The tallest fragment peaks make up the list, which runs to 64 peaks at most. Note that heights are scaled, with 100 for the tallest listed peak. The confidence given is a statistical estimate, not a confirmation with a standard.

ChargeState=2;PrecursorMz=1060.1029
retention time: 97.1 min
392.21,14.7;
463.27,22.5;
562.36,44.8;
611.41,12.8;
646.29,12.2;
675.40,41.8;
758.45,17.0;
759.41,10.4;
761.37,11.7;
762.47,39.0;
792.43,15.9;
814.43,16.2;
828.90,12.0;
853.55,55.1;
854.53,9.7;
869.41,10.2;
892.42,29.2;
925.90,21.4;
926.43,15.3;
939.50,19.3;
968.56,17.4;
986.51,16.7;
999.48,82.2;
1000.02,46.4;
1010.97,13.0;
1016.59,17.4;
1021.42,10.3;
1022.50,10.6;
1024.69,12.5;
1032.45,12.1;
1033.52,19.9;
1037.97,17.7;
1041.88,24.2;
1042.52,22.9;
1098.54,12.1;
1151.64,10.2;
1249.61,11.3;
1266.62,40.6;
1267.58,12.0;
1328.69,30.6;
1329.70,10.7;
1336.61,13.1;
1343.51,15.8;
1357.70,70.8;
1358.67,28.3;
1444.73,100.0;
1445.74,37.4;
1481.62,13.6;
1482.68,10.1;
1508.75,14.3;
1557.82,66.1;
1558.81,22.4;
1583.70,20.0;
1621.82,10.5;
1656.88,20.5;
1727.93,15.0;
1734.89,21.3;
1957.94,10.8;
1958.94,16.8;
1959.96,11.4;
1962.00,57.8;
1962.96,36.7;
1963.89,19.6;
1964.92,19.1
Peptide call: [+304.2071]-SAVISPYEDIELLPLR
Estimated confidence: 99%
Chemical formula: C91[13C]7H160N20[15N]2O29; Monoisotopic mass: 2118.1897 Da; Matched intensity: 49%; Bond coverage: 11 of 15; Organism: Streptomyces formicae; Observed mass: 2118.191 Da; Residues the ladder does not order: P6-Y7, I10-E11, P14-R16
Peaks accounted for: y12 = 1444.73, y11 = 1357.70, y13 = 1557.82, y7 = 853.55, b3 = 562.36, b4 = 675.40, b9 = 1266.62, b5 = 762.47, y12 M+1 = 1445.74, y11 M+1 = 1358.67, b2 = 463.27, y13 M+1 = 1558.81, b13 = 1734.89, y14 = 1656.88, y8 = 968.56, y15 = 1727.93, b1 = 392.21, b11 = 1508.75, y5 = 611.41, b9 M+1 = 1267.58, y14^2+ = 828.90, b7 = 1022.50, b12 = 1621.82, b8 = 1151.64, y7 M+1 = 854.53

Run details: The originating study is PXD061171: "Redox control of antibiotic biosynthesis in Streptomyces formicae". The specimen is from Streptomyces formicae. Peptides were produced with trypsin as the protease. Spectra were acquired by CID fragmentation; the instrument was Orbitrap Eclipse. Low-resolution MS/MS; allow 0.5 m/z on fragment masses.